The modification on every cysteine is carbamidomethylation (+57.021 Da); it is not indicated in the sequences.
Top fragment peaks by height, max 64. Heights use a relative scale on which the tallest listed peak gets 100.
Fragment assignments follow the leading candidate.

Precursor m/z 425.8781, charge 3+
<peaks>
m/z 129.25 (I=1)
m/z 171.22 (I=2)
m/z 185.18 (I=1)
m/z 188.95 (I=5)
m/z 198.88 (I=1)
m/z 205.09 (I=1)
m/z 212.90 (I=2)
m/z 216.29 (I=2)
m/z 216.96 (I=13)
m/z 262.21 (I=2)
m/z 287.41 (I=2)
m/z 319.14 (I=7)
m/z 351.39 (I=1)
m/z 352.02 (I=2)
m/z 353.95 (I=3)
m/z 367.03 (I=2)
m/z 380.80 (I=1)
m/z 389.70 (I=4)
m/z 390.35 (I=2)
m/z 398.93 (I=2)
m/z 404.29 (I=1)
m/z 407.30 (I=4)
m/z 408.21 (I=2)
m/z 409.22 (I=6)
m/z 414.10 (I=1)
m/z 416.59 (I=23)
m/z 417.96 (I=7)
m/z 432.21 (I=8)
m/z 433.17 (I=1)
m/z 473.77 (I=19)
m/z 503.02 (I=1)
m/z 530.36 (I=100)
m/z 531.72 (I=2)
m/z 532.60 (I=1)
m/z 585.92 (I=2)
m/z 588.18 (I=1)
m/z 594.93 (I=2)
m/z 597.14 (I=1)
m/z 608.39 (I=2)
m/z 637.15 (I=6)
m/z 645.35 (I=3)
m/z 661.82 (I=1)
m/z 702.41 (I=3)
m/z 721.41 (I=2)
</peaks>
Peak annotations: 702.41 (y5); 473.77 (y7++ +ED); 530.36 (y8++ +I); 353.95 (y8+++); 594.93 (y9++ +E); 216.96 (b2 +SE); 188.95 (a2)
Best candidate: SEIEDELRER
ID confidence: 99%
Chemical formula: C51H86N16O22
Matched intensity: 57%
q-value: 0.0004
Source protein: Ribonuclease Y (rny, A0A2T5ILG4)
Protein's organism: Trichococcus patagoniensis
Measured neutral mass: 1274.612 Da
Order not shown by the fragments: E4-D5, E6-R10

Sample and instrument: The sample was obtained from Trichococcus patagoniensis. The sample: strain: DSM 18806T; material: cells; treatment: growth at 30 °C; extract: French press lysate, in-gel tryptic digest; fraction: gel slice b. Digestion enzyme: trypsin. The spectra come from LTQ Orbitrap, and fragmentation was by CID. MS2 resolution: low (0.5 m/z tolerance).